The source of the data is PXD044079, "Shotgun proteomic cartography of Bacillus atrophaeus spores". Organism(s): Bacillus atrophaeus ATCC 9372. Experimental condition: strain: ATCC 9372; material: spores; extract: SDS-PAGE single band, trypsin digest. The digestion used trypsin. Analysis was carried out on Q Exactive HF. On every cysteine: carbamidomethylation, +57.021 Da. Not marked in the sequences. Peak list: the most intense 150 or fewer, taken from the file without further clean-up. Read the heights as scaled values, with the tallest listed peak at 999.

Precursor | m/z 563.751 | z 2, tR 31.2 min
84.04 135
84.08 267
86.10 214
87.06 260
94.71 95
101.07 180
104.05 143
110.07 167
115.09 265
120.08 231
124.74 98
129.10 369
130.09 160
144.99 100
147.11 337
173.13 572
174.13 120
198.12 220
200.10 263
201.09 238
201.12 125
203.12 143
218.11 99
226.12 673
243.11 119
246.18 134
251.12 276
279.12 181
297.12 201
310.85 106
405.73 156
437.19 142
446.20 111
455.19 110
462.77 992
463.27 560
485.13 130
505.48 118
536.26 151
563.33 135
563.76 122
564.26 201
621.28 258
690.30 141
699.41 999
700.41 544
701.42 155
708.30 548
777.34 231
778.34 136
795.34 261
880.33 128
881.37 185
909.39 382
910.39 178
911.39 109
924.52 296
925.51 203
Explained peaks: 218.11 y2 +QA, 621.28 b5, 708.30 b6 +S, 795.34 b7 +S, 909.39 b8 +N, 455.19 b8²⁺, 200.10 y2-H2O, 201.09 y2-NH3, 690.30 b6-H2O, 777.34 b7-H2O, 446.20 b8-H2O²⁺, 84.04 E-H2O immonium, 87.06 N immonium, 101.07 Q immonium, 104.05 M immonium, 120.08 F immonium, 778.34 b7-H2O 13C, 910.39 b8 13C
Leading candidate: MREFGSSNQA
Assignment confidence: fairly high, 90%
Elemental formula: C45H71N15O17S
Share of listed intensity explained: 28%
Cleavages seen: 4 of 9
Taxon: Bacillus atrophaeus
Measured neutral mass: 1125.487 Da
Order not fixed by the main ion series: M1-G5, Q9-A10